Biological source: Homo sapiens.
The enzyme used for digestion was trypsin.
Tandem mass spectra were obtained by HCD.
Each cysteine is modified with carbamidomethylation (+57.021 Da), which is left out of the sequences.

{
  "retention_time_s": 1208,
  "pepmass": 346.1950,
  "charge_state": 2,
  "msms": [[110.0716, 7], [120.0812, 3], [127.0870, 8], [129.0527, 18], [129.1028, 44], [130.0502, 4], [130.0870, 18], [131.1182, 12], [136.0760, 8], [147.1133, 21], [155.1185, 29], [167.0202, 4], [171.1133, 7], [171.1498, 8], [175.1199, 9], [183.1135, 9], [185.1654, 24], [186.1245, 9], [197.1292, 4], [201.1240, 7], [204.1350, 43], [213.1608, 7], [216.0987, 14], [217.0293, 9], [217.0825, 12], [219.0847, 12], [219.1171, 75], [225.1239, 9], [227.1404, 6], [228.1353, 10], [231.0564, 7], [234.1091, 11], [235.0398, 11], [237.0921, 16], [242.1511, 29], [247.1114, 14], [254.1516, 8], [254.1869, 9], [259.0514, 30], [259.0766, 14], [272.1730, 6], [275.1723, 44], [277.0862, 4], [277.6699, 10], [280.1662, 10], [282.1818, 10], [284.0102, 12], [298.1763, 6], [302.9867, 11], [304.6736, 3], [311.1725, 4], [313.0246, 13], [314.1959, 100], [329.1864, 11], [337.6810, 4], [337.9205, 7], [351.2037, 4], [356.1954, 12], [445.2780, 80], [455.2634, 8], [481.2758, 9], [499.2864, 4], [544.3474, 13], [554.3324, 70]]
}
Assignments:
ion	m/z
y1 +K	147.1133
y2 +G	204.1350
y3 +A	275.1723
y5 +VA	445.2780
y6 +V	544.3474
b2 +M[Oxidation]V	247.1114
y1-H2O	129.1028
y1-NH3	130.0870
y2-H2O	186.1245
y4-NH3	329.1864
b2-CH4SO	183.1135
b3-CH4SO	282.1818
b6-CH4SO	481.2758
a2	219.1171
prec-CH4SO(2+)	314.1959
prec-NH3(2+)	337.6810
int(VAA)	242.1511
Likeliest peptide: M[Oxidation]VVAAGK - 99%
Modifications: oxidation on M1; Theoretical neutral mass: 690.3734 Da; Precursor error: +2.9 ppm; Explained intensity: 51%; Cleavages seen: 5 of 6; From protein: tRNA:m(4)X modification enzyme TRM13 homolog (TRMT13, Q9NUP7); Location: 32-38; Species: Homo sapiens; Stretches of unproven order: V3-A4